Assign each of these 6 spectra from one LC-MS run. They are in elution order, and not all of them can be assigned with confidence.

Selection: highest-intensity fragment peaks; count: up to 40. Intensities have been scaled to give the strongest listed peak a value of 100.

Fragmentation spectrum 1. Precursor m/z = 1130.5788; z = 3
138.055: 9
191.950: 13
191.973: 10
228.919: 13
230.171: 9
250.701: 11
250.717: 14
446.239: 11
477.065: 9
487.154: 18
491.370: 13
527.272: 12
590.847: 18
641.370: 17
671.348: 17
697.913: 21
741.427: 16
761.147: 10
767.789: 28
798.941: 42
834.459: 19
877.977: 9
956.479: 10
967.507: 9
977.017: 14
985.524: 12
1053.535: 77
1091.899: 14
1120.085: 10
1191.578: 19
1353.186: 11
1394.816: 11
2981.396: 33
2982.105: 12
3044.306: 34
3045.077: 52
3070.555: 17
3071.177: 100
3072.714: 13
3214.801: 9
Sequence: (tmtpro)-K(tmtpro)QAEDTISN(deam)AS(ph)SQLSSPPTSPQSSPR, likely; (tmtpro)-K(tmtpro)QAEDTISNASSQLSS(ph)PPTSPQSSPR at M+1, unlikely
Ion assignments (first sequence): 446.239 y4, 527.272 y10^2, 590.847 b5^2, 641.370 b6^2, 671.348 y6, 697.913 b7^2, 741.427 b8^2, 798.941 b9^2, 834.459 b10^2, 956.479 y9, 1053.535 y10, 1120.085 b16-H3PO4^2, 1394.816 b7

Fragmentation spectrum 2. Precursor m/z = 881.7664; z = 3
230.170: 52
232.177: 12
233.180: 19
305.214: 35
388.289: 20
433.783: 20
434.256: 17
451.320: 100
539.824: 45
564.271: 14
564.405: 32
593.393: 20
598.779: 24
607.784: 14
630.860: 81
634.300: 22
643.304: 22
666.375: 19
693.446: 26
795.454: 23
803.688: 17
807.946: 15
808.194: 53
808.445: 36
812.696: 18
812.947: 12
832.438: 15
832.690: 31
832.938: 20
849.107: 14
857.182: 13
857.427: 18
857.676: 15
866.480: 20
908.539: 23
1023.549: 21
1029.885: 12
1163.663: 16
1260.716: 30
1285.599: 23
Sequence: (tmtpro)-ISEDS(ph)N(deam)HGSAPPSLASDAAK(tmtpro), likely
Ion assignments: 305.214 intact tag, 451.320 y1, 564.271 b8-H3PO4^2, 593.393 y3, 607.784 b9-H3PO4^2, 630.860 y10^2, 643.304 b10-H3PO4^2, 666.375 y11^2, 795.454 y5, 849.107 prec-H3PO4^3, 866.480 y6, 1163.663 y9, 1260.716 y10, 1285.599 b10-H3PO4

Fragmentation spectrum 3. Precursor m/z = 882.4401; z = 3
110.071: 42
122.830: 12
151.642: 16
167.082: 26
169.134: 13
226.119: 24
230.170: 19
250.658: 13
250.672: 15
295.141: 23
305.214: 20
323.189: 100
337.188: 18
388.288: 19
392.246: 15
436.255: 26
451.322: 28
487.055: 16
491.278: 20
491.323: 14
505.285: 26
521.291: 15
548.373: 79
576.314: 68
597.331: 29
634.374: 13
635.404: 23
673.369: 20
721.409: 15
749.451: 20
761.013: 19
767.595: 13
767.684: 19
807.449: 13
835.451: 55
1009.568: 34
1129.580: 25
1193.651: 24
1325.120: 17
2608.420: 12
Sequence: (tmtpro)-DTLSNPQS(ph)PQPSPYNSPK(tmtpro), confident
Ion assignments: 305.214 intact tag, 392.246 a1, 451.322 y1, 505.285 y6^2, 521.291 b2, 548.373 y2, 597.331 y8^2, 634.374 b3, 635.404 y3, 721.409 b4, 749.451 y4, 835.451 b5, 1009.568 y6, 1129.580 b8-H3PO4, 1193.651 y8

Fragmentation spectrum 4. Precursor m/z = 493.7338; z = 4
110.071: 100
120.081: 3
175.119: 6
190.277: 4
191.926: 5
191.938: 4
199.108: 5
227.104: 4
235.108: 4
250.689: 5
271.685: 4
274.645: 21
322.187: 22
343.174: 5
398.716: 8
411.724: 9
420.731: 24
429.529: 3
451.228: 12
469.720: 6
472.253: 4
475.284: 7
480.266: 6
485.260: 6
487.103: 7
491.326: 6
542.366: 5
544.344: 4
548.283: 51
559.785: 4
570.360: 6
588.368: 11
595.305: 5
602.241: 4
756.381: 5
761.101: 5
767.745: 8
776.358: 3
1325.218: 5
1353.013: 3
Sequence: (tmtpro)-T(ph)SIHN(deam)FMAHPEFR, probable
Ion assignments: 110.071 H immonium, 120.081 F immonium, 175.119 y1, 199.108 internal PE-CO, 227.104 internal PE, 274.645 y4^2, 322.187 y2, 343.174 y5^2, 420.731 b5-H3PO4^2, 429.529 y10^3, 451.228 y3, 469.720 b5^2, 475.284 b2-H3PO4, 548.283 y4, 559.785 b7-H3PO4^2, 588.368 b3-H3PO4, 595.305 b8-H3PO4^2, 756.381 y6

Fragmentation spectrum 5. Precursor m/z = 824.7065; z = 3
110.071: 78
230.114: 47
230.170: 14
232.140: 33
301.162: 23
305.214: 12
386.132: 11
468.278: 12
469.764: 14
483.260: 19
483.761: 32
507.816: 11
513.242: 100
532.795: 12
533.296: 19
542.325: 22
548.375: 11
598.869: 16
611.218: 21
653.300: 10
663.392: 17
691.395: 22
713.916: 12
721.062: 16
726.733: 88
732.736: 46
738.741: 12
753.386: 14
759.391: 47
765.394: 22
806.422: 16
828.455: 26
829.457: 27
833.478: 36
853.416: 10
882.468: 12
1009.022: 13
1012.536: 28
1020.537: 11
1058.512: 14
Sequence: (tmtpro)-YK(tmtpro)NS(ph)LETVGT(ph)PDS(ph)GR, probable
Ion assignments: 232.140 y2, 301.162 y3-H3PO4, 305.214 intact tag, 468.278 b1, 507.816 b3^2, 513.242 y5-H3PO4, 542.325 b4-H3PO4^2, 598.869 b5-H3PO4^2, 611.218 y5, 663.392 b6-H3PO4^2, 713.916 b7-H3PO4^2, 882.468 b10-H3PO4^2

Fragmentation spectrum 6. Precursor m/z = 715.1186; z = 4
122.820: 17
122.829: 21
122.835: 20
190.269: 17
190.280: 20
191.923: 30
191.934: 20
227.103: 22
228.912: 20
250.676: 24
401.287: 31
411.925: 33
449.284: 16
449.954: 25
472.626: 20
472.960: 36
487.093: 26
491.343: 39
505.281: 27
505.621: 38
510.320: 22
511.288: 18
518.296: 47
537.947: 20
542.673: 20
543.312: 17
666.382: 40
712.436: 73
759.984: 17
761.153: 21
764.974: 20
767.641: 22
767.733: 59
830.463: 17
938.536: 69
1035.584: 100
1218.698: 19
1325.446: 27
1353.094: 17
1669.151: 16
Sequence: (tmtpro)-K(tmtpro)TS(ph)RST(ph)LS(ph)LPPEPVDIIR, unlikely; (tmtpro)-K(tmtpro)TS(ph)RS(ph)TLS(ph)LPPEPVDIIR, unlikely; (tmtpro)-K(tmtpro)TSRS(ph)T(ph)LS(ph)LPPEPVDIIR, unlikely; (tmtpro)-K(tmtpro)T(ph)SRST(ph)LS(ph)LPPEPVDIIR, unlikely
Same sequence; the site is what is uncertain.
Ion assignments (first sequence): 401.287 y3, 518.296 y9^2, 712.436 y6, 938.536 y8, 1035.584 y9

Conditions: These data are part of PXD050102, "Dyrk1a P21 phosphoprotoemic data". The sample analysed here came from Mus musculus. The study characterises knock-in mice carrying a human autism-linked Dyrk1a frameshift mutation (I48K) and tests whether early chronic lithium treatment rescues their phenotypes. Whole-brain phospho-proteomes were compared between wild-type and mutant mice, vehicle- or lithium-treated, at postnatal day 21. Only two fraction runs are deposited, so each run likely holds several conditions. Protease: trypsin. Fragment spectra were generated by HCD and measured on Orbitrap Fusion.